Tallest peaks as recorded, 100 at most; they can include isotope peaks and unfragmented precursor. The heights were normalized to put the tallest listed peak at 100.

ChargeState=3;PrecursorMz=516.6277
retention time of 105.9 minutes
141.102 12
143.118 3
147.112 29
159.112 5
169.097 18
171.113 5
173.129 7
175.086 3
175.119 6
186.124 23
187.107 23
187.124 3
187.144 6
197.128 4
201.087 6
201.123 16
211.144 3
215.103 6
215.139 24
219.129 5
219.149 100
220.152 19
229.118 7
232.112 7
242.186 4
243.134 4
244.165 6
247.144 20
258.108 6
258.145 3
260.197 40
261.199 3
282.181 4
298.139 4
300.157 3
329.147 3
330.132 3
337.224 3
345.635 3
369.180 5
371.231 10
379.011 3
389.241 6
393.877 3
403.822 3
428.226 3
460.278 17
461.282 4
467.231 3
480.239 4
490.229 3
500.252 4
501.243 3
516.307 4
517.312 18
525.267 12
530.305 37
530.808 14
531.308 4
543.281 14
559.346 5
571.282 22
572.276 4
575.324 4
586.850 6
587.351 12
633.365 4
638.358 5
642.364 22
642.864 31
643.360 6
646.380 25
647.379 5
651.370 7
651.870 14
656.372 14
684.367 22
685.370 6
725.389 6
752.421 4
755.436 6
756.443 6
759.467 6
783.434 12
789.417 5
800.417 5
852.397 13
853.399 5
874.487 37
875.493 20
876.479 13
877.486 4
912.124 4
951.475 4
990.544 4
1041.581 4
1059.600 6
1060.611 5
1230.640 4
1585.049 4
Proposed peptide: FVEIK(cam)DLSVAELK
Probability: 0.90
PTMs: carbamidomethylation on K5
Molecular formula: C71H118N16O22
Mass error: +0.4 ppm
Share of listed intensity explained: 64%
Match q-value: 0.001
Protein match: Large ribosomal subunit protein uL29 (rpmC, Q6MJ22)
Protein positions: 3-15
Precursor neutral mass: 1546.861 Da
Assigned peaks: 219.149 is a2; 260.197 is y2; 530.305 is y9++; 874.487 is y8; 642.864 is y11-NH3++; 147.112 is y1; 646.380 is y6; 215.139 is int EI-CO; 187.107 is int SV; 642.364 is y11-H2O++; 247.144 is b2; 875.493 is y8 13C; 220.152 is a2 13C; 169.097 is int SV-H2O; 460.278 is y4; 201.123 is int LS; 543.281 is int EIK(cam)D; 530.808 is y9++ 13C; 656.372 is b5-H2O; 371.231 is y3-H2O; 651.370 is y11++; 229.118 is int VE; 173.129 is int LS-CO; 759.467 is y7; 586.850 is y10++; 389.241 is y3; 1059.600 is y9; 643.360 is y11-NH3++ 13C; 201.087 is int AE; 1060.611 is y9 13C; 647.379 is y6 13C; 559.346 is y5; 789.417 is b6; 171.113 is int VA; 159.112 is int SV-CO; 242.186 is y2-H2O; 461.282 is y4 13C; 1041.581 is y9-H2O; 243.134 is int EI; 531.308 is y9++ 13C2; 300.157 is int VAE; 143.118 is int VA-CO; 261.199 is y2 13C; 258.145 is int SVA

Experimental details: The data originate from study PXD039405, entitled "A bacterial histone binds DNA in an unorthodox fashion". Recorded for this sample: organism: Bdellovibrio bacteriovorus; material: cells; extract: whole cell extract; method: Q Exactive, HCD, 120 min gradient. Enzyme: trypsin. Fragmentation used: HCD.